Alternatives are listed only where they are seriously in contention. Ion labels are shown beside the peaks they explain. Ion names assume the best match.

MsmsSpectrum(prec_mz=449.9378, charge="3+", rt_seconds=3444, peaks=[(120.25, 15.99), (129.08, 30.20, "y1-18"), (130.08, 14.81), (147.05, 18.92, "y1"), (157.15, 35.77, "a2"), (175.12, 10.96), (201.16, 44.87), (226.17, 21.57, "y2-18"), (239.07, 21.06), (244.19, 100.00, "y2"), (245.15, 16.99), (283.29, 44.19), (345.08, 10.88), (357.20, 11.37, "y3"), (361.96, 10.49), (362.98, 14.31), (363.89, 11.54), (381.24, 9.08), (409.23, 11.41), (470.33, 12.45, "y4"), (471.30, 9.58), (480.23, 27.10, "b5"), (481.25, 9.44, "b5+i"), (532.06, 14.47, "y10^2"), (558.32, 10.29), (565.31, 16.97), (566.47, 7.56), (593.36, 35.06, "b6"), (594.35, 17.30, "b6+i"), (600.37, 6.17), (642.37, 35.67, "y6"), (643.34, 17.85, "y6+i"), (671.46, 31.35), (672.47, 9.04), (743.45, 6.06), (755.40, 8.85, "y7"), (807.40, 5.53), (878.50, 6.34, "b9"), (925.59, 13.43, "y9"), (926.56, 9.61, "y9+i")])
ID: ALTHGIIGDLLPK
Confidence: very high
Mods: none | Theoretical neutral mass: 1346.7922 Da | Error: -0.5 ppm | Bond coverage: 9 of 12 | Protein: E3 ubiquitin-protein ligase TRIM37 (Trim37, Q6PCX9) | Neutral mass: 1346.792 Da | Residues whose order the peaks leave open: A1-T3, G8-D9

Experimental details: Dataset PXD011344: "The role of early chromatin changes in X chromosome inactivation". Taxonomy: Mus musculus. The sample: strain: TX1072 female embryonic stem cell line or derived clone; material: embryonic stem cell nuclear extract; extract: anti-FLAG immunoprecipitation, on-bead digest. Enzyme: trypsin. Fragment spectra were generated by HCD and measured on Orbitrap Fusion. Fragment masses are of low resolution, good to about 0.5 m/z.